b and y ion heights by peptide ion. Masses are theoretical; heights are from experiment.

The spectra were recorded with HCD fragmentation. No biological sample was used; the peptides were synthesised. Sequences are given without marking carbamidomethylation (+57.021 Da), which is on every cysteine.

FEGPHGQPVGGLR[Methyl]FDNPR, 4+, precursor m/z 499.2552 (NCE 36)
175.119;11 (y1),272.172;11 (y2),277.118;13 (b2),334.140;3 (b3),377.169;1 (b7 2+),386.215;42 (y3),414.563;1 (y11 3+),494.770;3 (y8 2+)
501.242;5 (y4),521.943;31 (y14 3+),523.281;64 (y9 2+),554.294;1 (y15 3+),572.815;19 (y10 2+),573.301;23 (y16 3+),616.315;6 (y17 3+),621.341;85 (y11 2+)
625.273;3 (b6),648.310;13 (y5),685.370;17 (y12 2+),713.881;100 (y13 2+),753.331;18 (b7),782.411;29 (y14 2+)

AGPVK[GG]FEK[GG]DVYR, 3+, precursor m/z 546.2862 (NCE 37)
129.066;14 (b2),175.119;27 (y1),226.119;12 (b3),325.187;4 (b4),338.182;37 (y2),397.711;4 (y5 2+),437.251;59 (y3),462.233;4 (y6 2+)
535.767;4 (y7 2+),552.278;100 (y4),567.325;5 (b5),650.338;1 (b10 2+),656.836;21 (y8 2+),706.370;4 (y9 2+),714.393;2 (b6),754.896;5 (y10 2+)
783.407;2 (y11 2+),794.416;36 (y5),843.436;2 (b7),923.458;40 (y6),1070.526;64 (y7),1312.664;14 (y8),1411.733;3 (y9)

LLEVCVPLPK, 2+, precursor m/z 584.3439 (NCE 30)
147.113;12 (y1),227.175;47 (b2),244.166;24 (y2),356.218;20 (b3),454.302;42 (y4),455.286;5 (b4),553.371;11 (y5),713.401;35 (y6)
812.470;38 (y7),941.512;100 (y8),1054.597;11 (y9)

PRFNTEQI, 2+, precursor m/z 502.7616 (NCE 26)
132.102;24 (y1),254.161;5 (b2),258.140;8 (b4 2+),260.160;19 (y2),373.185;28 (b6 2+),437.214;27 (b7 2+),515.273;13 (b4),616.320;24 (b5)
745.363;100 (b6),873.421;45 (b7)

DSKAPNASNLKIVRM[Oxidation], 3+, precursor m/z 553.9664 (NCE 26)
331.161;9 (b3),402.198;22 (b4),534.307;9 (y4),629.850;100 (y11 2+),662.402;9 (y5),665.369;65 (y12 2+),729.417;4 (y13 2+)

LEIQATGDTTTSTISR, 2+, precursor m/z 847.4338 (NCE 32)
175.119;10 (y1),243.134;100 (b2),262.151;13 (y2),356.218;19 (b3),375.235;4 (y3),476.283;4 (y4),484.277;6 (b4),555.314;5 (b5)
563.315;8 (y5),664.362;10 (y6),765.410;13 (y7),866.458;41 (y8),981.485;13 (y9),1038.506;60 (y10),1139.554;83 (y11),1210.591;83 (y12)
1338.650;28 (y13),1451.734;9 (y14)

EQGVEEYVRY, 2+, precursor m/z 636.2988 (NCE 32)
182.081;5 (y1),258.108;8 (b2),315.130;7 (b3),338.182;18 (y2),414.198;2 (b4),437.251;15 (y3),600.314;30 (y4),729.357;41 (y5)
858.399;100 (y6),957.468;13 (y7),1014.489;84 (y8)

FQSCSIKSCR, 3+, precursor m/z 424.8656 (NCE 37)
175.119;25 (y1),275.642;9 (y4 2+),276.134;9 (b2),332.184;4 (y5 2+),335.150;14 (y2),363.166;2 (b3),375.700;12 (y6 2+),422.182;88 (y3)
455.715;18 (y7 2+),499.231;17 (y8 2+),550.277;100 (y4),663.361;30 (y5),750.393;51 (y6),910.423;10 (y7),997.455;4 (y8)

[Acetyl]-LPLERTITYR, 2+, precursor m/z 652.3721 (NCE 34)
175.119;100 (y1),253.155;23 (b2),338.182;11 (y2),366.239;3 (b3),405.235;77 (y6 2+),439.230;15 (y3),469.756;5 (y7 2+),526.298;1 (y8 2+)
552.314;12 (y4),574.825;97 (y9 2+),651.382;12 (b5),653.362;46 (y5),752.430;5 (b6),809.463;3 (y6),865.514;10 (b7),966.562;16 (b8)
1051.589;2 (y8),1129.625;20 (b9),1148.642;6 (y9)

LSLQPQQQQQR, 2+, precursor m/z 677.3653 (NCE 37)
175.119;5 (y1),201.123;17 (b2),303.178;4 (y2),314.207;2 (b3),431.236;5 (y3),442.266;1 (b4),456.736;9 (y7 2+),559.295;7 (y4)
687.353;11 (y5),815.412;7 (y6),912.465;100 (y7),1040.523;6 (y8),1153.607;2 (y9)

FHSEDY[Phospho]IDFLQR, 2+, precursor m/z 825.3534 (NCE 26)
175.119;7 (y1),285.135;100 (b2),372.167;16 (b3),416.262;5 (y3),563.330;29 (y4),751.819;51 (y11 2+),859.266;5 (b6),972.350;7 (b7)
1034.471;7 (y7),1087.377;19 (b8),1149.498;8 (y8),1278.540;7 (y9),1347.529;7 (b10),1365.572;92 (y10)

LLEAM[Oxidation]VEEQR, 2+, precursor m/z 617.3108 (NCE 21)
175.119;13 (y1),227.175;100 (b2),303.178;20 (y2),356.218;39 (b3),404.187;5 (y6 2+),427.255;19 (b4),432.220;30 (y3),439.705;5 (y7 2+)
504.227;66 (y8 2+),560.769;39 (y9 2+),561.263;63 (y4),574.291;18 (b5),660.331;42 (y5),673.359;21 (b6),802.401;12 (b7),807.367;37 (y6)
878.404;59 (y7),931.444;7 (b8),1007.446;93 (y8),1059.503;5 (b9),1120.530;4 (y9)

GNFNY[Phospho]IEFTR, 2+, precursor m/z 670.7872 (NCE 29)
172.072;41 (b2),175.119;19 (y1),276.167;27 (y2),319.140;12 (b3),423.235;57 (y3),433.183;3 (b4),511.721;14 (y7 2+),552.278;77 (y4)
585.255;68 (y8 2+),642.276;3 (y9 2+),665.362;84 (y5),676.213;14 (b5),908.391;76 (y6),1022.434;100 (y7),1169.503;27 (y8)